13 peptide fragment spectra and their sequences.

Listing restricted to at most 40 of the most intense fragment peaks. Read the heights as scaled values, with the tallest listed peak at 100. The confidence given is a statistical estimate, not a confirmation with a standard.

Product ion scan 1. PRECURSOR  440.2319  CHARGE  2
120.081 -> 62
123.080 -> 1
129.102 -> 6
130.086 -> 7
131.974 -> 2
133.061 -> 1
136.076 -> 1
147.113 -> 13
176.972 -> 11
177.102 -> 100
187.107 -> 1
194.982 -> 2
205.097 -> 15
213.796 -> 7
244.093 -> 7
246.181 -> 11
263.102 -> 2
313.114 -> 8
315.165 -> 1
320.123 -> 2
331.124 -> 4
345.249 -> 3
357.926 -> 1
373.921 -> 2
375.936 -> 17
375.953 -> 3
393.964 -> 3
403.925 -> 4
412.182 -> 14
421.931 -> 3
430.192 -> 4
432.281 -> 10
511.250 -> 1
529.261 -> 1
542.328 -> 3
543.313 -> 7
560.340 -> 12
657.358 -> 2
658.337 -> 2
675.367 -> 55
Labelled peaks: y1 +K 147.113; y2 +V 246.181; y3 +V 345.249; y4 +S 432.281; y5 +Q 560.340; y6 +D 675.367; b2 +GF 205.097; b3 +D 320.123; y1-H2O 129.102; y1-NH3 130.086; y5-H2O 542.328; y5-NH3 543.313; y6-H2O 657.358; y6-NH3 658.337; a2 177.102; internal SV 187.107; internal DQ 244.093; internal FD 263.102; internal DQS-H2O 313.114; internal QSV 315.165; internal DQS 331.124; internal DQSV 430.192; immonium F 120.081
Possible sequences:
#1 GFDQSVVK - 99%
Precursor error: -0.6 ppm

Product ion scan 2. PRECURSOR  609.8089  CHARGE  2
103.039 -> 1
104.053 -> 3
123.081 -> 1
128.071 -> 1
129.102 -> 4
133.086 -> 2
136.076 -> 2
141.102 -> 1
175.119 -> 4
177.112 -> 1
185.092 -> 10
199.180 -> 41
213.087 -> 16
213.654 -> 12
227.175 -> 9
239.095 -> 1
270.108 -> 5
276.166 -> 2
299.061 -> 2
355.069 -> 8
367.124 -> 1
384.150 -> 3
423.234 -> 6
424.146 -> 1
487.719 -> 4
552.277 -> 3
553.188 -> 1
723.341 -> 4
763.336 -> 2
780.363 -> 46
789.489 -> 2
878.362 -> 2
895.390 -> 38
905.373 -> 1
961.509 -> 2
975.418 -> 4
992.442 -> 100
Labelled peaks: y1 +R 175.119; y2 +T 276.166; y3 +F 423.234; y4 +E 552.277; y6 +NG 723.341; y7 +G 780.363; y8 +D 895.390; y9 +P 992.442; b2 +LL 227.175; y7-NH3 763.336; y8-NH3 878.362; y9-NH3 975.418; y9-H2O++ 487.719; a2 199.180; internal PD-CO 185.092; internal PD 213.087; internal PDG 270.108; internal PDGN 384.150
Possible sequences:
#1 LLPDGNGEFTR - 99%
Precursor error: -0.7 ppm

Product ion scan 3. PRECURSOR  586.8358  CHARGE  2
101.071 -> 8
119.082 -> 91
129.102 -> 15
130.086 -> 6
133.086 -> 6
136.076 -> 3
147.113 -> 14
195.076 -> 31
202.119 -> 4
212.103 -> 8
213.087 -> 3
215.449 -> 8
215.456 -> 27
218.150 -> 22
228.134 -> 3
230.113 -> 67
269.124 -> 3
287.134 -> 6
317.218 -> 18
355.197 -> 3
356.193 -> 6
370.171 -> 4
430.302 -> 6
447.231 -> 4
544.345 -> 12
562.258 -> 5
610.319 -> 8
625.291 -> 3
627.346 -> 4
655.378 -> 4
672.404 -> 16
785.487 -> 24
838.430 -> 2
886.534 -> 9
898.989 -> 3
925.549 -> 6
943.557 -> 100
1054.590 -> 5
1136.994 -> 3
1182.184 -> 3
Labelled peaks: y1 +K 147.113; y2 +A 218.150; y3 +V 317.218; y4 +I 430.302; y5 +N 544.345; y6 +Q 672.404; y7 +L 785.487; y8 +T 886.534; y9 +G 943.557; b2 +TQ 230.113; b3 +G 287.134; y1-H2O 129.102; y1-NH3 130.086; y6-NH3 655.378; y9-H2O 925.549; y10-NH3 1054.590; b2-H2O 212.103; b2-NH3 213.087; b3-H2O 269.124; b4-H2O 370.171; a2 202.119; internal NI 228.134; internal LQN 356.193; immonium Q 101.071
Possible sequences:
#1 TQGTLQNIVAK - 99%
Precursor error: +0.8 ppm

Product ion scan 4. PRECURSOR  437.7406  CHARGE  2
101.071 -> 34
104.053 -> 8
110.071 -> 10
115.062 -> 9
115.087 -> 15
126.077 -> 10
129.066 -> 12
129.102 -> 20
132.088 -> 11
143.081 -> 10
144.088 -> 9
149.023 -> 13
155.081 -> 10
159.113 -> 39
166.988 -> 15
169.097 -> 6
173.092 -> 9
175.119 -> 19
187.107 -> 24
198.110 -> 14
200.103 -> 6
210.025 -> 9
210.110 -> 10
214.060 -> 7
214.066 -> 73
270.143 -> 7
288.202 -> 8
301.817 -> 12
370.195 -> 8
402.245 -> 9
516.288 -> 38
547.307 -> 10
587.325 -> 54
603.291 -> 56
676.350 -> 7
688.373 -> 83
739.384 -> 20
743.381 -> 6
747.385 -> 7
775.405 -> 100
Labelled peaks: y1 +R 175.119; y2 +L 288.202; y3 +N 402.245; y4 +N 516.288; y5 +A 587.325; y6 +T 688.373; y7 +S 775.405; b2 +VS 187.107; b2-H2O 169.097; b3-H2O 270.143; a2 159.113; internal TA-H2O 155.081; internal TA 173.092
Possible sequences:
#1 VSTANNLR - 99%
Precursor error: -0.2 ppm

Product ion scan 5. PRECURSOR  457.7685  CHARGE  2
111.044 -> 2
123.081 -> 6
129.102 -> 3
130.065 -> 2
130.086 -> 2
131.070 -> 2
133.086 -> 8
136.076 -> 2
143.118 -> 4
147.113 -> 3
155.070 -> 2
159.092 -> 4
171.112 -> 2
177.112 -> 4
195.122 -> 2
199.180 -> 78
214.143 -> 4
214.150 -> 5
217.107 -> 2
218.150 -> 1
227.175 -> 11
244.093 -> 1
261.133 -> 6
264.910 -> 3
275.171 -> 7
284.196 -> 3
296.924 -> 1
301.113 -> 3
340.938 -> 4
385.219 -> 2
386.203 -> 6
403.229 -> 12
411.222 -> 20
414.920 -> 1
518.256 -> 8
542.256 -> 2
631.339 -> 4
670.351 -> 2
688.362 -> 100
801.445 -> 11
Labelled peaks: y1 +K 147.113; y2 +A 218.150; y3 +G 275.171; y4 +Q 403.229; y5 +D 518.256; y6 +I 631.339; y7 +G 688.362; y8 +I 801.445; b2 +LI 227.175; b3 +G 284.196; y1-H2O 129.102; y1-NH3 130.086; y4-H2O 385.219; y4-NH3 386.203; y7-H2O 670.351; a2 199.180; internal IG-CO 143.118; internal IG 171.112; internal DQ 244.093; internal DQG 301.113
Possible sequences:
#1 LIGIDQGAK - 99%
Precursor error: -0.9 ppm

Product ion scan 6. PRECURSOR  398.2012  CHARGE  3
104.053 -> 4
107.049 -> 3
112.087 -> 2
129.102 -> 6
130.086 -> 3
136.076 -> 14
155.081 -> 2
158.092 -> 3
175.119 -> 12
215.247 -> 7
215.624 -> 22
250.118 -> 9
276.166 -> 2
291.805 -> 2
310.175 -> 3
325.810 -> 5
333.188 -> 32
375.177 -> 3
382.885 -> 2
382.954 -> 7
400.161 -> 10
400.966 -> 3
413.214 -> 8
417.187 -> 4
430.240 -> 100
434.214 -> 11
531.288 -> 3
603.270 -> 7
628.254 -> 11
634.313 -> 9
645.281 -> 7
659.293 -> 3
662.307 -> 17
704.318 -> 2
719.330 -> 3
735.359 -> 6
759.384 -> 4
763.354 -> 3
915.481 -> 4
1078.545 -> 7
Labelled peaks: y1 +R 175.119; y2 +T 276.166; y3 +G 333.188; y4 +P 430.240; y4++ 215.624; y5 +T 531.288; y7 +PM 759.384; y8 +R 915.481; y9 +Y 1078.545; b3 +NYR 434.214; b5 +PM 662.307; b6 +T 763.354; y1-NH3 158.092; y4-NH3 413.214; b3-NH3 417.187; b5-NH3 645.281; a2 250.118; a5 634.313; a6 735.359; internal PG 155.081; immonium M 104.053; immonium R-NH3 112.087; immonium Y 136.076
Possible sequences:
#1 NYRPMTPGTR - 99%
Precursor error: -0.1 ppm

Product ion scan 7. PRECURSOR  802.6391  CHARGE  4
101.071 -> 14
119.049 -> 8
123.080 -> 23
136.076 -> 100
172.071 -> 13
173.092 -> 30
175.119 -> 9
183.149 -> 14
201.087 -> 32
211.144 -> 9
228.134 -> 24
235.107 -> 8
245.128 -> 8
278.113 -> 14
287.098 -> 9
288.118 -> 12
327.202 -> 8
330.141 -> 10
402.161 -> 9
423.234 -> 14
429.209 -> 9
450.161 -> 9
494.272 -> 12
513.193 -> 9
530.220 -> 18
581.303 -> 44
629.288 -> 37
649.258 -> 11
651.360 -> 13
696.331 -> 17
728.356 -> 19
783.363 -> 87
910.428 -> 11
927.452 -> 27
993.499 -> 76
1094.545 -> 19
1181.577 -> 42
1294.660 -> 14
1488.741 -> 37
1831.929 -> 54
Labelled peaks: y1 +R 175.119; y3 +FT 423.234; y4 +A 494.272; y5 +S 581.303; y6 +D 696.331; y7 +S 783.363; y9 +PI 993.499; y10 +T 1094.545; y11 +S 1181.577; y12 +L 1294.660; y14 +GH 1488.741; y17 +PFV 1831.929; b2 +AE 201.087; b3 +S 288.118; b4 +N 402.161; b5 +Q 530.220; b6 +V 629.288; b7 +V 728.356; b9 +QA 927.452; b5-NH3 513.193; b9-NH3 910.428; a2 173.092; internal NG 172.071; internal PI-CO 183.149; internal PI 211.144; internal QV 228.134; internal AY 235.107; internal PF 245.128; internal YN 278.113; internal NGD 287.098; internal QVV 327.202; internal SNQ 330.141; internal SNQV 429.209; internal YNGD 450.161; internal PFVGHL 651.360; immonium Q 101.071; immonium Y 136.076
Possible sequences:
#1 AESNQVVQAYNGDPFVGHLSTPISDSAFTR - 99%
Precursor error: +0.1 ppm

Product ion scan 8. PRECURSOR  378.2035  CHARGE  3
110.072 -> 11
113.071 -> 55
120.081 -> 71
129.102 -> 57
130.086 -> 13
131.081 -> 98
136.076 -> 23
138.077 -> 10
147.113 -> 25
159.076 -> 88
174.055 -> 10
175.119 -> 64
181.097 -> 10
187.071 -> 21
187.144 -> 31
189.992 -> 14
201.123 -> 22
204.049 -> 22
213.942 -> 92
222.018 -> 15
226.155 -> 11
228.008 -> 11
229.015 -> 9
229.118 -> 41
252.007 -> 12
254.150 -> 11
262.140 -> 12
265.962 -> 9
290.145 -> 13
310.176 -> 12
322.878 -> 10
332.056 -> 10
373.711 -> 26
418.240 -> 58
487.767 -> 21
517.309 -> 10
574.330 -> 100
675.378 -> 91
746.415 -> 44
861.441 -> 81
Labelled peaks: y1 +R 175.119; y2 +D 290.145; y3 +K 418.240; y4 +V 517.309; y5 +G 574.330; y6 +T 675.378; y7 +A 746.415; y7++ 373.711; y8 +D 861.441; y9++ +L 487.767; b2 +GT 159.076; b3-H2O 254.150; a2 131.081; internal DA 187.071; internal LD-CO 201.123; internal LD 229.118
Possible sequences:
#1 GTLDATGVKDR - 99%
Precursor error: +0.2 ppm

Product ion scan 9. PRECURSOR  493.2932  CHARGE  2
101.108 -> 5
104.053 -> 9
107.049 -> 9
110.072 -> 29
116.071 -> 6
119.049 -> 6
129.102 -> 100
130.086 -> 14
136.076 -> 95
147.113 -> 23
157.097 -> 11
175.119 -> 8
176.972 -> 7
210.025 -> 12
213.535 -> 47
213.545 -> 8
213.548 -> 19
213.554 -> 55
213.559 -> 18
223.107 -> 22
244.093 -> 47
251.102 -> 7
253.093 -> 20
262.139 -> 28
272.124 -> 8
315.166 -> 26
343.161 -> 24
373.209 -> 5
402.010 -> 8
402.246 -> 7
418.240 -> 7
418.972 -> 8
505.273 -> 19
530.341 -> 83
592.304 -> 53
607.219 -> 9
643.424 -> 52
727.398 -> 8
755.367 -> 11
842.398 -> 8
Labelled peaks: y1 +K 147.113; y5 530.341; y6 +I 643.424; b3 +AGD 244.093; b4 +V 343.161; y1-H2O 129.102; y1-NH3 130.086; a4 315.166; internal GDV 272.124; immonium K 101.108
Possible sequences:
#1 AGDVIGAVRK - 90%
Precursor error: +0.2 ppm

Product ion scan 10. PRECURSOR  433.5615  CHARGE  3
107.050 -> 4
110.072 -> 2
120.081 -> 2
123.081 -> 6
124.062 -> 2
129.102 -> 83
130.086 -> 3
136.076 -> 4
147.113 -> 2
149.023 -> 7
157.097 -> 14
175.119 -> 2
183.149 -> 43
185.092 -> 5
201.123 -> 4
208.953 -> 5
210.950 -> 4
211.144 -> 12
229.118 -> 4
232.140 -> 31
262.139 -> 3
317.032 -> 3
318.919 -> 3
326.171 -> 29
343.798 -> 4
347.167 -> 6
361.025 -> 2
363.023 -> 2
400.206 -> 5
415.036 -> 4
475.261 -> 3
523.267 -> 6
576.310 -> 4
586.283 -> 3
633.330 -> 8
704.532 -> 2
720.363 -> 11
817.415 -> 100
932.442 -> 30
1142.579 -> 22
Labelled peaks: y1 +R 175.119; y2 +G 232.140; y3 +D 347.167; y4 +K 475.261; y5 +T 576.310; y6 +G 633.330; y7 +S 720.363; y8 +P 817.415; y9 +D 932.442; y10++ +L 523.267; y11 +P 1142.579; b2 +GV 157.097; y8-H2O++ 400.206; a2 129.102; internal PL-CO 183.149; internal PS 185.092; internal LD-CO 201.123; internal PL 211.144; internal LD 229.118; internal PLD 326.171; internal PSGTKD 586.283
Possible sequences:
#1 GVPLDPSGTKDGR - 99%
Precursor error: +0.0 ppm

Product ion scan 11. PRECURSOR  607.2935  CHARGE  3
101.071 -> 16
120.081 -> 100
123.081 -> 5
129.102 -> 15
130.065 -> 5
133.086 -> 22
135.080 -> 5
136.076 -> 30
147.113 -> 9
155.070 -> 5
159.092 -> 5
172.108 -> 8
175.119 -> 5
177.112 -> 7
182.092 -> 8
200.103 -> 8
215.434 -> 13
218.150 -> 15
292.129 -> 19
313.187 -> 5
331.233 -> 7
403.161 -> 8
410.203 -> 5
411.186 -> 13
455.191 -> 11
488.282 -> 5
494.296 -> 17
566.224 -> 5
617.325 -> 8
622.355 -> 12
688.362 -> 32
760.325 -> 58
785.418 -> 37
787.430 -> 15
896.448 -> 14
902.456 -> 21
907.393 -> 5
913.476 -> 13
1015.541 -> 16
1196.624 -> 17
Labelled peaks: y1 +K 147.113; y2 +A 218.150; y3 +I 331.233; y4 +Y 494.296; y5 +Q 622.355; y6 +Y 785.418; y7 +Q 913.476; b6 760.325; b7 +F 907.393; y1-H2O 129.102; y7-NH3 896.448; internal QY 292.129; internal SEW 403.161; internal YQY 455.191; immonium Q 101.071; immonium F 120.081; immonium Y 136.076; immonium W 159.092
Possible sequences:
#1 KSEWNDFQYQYIAK - 99%
Precursor error: +0.5 ppm

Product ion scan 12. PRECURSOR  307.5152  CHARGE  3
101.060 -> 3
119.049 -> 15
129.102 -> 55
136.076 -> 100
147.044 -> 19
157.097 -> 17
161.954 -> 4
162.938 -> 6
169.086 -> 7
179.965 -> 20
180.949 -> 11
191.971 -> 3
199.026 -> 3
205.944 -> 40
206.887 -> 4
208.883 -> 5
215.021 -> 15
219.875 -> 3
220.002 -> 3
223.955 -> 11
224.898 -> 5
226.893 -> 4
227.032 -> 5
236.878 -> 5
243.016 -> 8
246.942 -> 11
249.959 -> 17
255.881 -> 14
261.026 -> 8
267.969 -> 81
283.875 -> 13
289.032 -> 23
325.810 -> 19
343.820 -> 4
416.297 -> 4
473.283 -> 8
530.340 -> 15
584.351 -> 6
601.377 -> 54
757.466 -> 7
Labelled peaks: y3 +IRK 416.297; y4 +N 530.340; y5 +A 601.377; y7 +GV 757.466; y1-H2O 129.102; y5-NH3 584.351; immonium Y 136.076
Possible sequences:
#1 YGVANIRK - 99%
Precursor error: -0.2 ppm

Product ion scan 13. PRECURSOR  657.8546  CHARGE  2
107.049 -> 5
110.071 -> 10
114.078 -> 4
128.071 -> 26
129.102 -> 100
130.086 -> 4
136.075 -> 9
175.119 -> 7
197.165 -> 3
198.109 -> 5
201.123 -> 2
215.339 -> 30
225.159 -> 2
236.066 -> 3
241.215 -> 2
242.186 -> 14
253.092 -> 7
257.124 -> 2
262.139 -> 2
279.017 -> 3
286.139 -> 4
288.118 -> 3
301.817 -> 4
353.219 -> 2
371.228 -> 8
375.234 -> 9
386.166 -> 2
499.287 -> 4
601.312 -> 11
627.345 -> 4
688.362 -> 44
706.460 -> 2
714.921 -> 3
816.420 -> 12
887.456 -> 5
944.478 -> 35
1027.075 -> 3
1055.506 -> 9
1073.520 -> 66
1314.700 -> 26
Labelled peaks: y1 +R 175.119; y3 +TV 375.234; y6 +PTD 688.362; y7 +Q 816.420; y8 +A 887.456; y9 +G 944.478; y10 +E 1073.520; y11++ +K 601.312; b2 +LK 242.186; b3 +E 371.228; b5 +GA 499.287; b6 +Q 627.345; y10-H2O 1055.506; b2-NH3 225.159; b3-H2O 353.219; precursor 1314.700; internal TV 201.123; internal GAQ 257.124; internal EGAQ 386.166
Possible sequences:
#1 LKEGAQPTDTVR - 99%
Precursor error: +0.5 ppm

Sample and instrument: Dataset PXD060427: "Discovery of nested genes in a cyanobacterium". Sample origin: Synechocystis sp. PCC 6803. The proteins had been digested by trypsin. Run on Q Exactive HF. Charge deconvolution was applied to those fragments whose charge was readable.